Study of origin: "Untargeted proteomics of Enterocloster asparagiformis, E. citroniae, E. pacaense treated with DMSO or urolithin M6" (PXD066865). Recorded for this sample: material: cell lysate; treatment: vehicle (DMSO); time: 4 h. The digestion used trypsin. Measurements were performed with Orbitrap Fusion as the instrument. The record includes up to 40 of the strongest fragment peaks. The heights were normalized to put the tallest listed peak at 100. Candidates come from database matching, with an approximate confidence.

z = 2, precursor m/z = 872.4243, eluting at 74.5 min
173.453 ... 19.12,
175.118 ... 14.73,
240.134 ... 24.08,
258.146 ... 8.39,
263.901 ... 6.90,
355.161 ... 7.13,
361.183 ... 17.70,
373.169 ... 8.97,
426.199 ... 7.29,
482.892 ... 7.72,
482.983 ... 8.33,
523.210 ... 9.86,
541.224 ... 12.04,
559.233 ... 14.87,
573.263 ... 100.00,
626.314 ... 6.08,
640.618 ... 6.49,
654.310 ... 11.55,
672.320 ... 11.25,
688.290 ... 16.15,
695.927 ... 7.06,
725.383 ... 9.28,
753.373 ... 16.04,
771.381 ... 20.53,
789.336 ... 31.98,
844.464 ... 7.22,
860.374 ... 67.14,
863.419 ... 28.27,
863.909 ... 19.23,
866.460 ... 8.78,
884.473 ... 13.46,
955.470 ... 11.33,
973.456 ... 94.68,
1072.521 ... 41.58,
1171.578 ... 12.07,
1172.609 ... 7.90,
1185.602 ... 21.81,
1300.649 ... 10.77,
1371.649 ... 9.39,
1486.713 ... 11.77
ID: EKDADLVLATDPDADR, probability 0.99
Molecular formula: C72H118N20O30
Share of listed intensity explained: 87%
Cleavages seen: 12 of 15
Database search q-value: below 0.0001
Precursor neutral mass: 1742.834 Da
Fragment ions:
y1 175.12
b2-H2O 240.13
b2 258.15
b3-H2O 355.16
y3 361.18
b3 373.17
b4-H2O 426.20
b5-H2O 541.22
b5 559.23
y5 573.26
b12-NH3^2 626.31
b6-H2O 654.31
b6 672.32
y6 688.29
b7-H2O 753.37
b7 771.38
y7 789.34
y8 860.37
parent-H2O^2 863.42
parent-NH3^2 863.91
b8-H2O 866.46
b8 884.47
y9 973.46
y10 1072.52
b11 1171.58
y11 1185.60
y12 1300.65
y13 1371.65
y14 1486.71